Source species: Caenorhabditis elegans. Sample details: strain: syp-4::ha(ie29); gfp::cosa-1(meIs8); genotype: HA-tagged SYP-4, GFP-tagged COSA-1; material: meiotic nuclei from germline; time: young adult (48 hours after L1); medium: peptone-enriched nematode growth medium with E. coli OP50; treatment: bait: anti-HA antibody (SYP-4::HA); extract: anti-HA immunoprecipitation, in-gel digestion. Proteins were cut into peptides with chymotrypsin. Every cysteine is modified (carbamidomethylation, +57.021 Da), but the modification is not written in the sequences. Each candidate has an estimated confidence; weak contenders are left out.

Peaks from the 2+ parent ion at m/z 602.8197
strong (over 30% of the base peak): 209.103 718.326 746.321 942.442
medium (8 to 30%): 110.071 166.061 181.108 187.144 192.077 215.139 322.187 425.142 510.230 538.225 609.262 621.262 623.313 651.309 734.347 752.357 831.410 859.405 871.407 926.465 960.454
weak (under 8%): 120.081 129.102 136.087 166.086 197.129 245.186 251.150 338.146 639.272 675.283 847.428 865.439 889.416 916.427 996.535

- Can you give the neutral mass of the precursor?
  1203.625 Da = 2 × (m/z − 1.00728).

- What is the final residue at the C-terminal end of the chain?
  L/I = leucine or isoleucine.

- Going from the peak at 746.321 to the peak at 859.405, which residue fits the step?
  The difference is 113.084, which corresponds to leucine or isoleucine (L/I), residue mass 113.084.

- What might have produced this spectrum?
    AHIDGDHLTLL (prob. 99%)

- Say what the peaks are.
  immonium H (110.071); a(2) (181.108); internal-LT-CO (187.144); internal-LT-H2O (197.129); b(2) (209.103); internal-LT (215.139); y(2) (245.186); internal-HI (251.150); b(3) (322.187); internal-DGDH (425.142); b(6) (609.262); a(7) (718.326); b(7) (746.321); a(8) (831.410); b(8) (859.405); y(8)-H2O (865.439); b(9)-H2O (942.442); b(9) (960.454); y(9) (996.535)

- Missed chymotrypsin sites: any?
  2, after L8 and L10.

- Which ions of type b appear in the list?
  b2, b3, b6, b7, b8 and b9.

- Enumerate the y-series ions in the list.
  y2 and y9.

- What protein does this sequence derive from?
  Pre-mRNA-splicing factor ATP-dependent RNA helicase ddx-15 (ddx-15, Q20875), residues 562 to 572.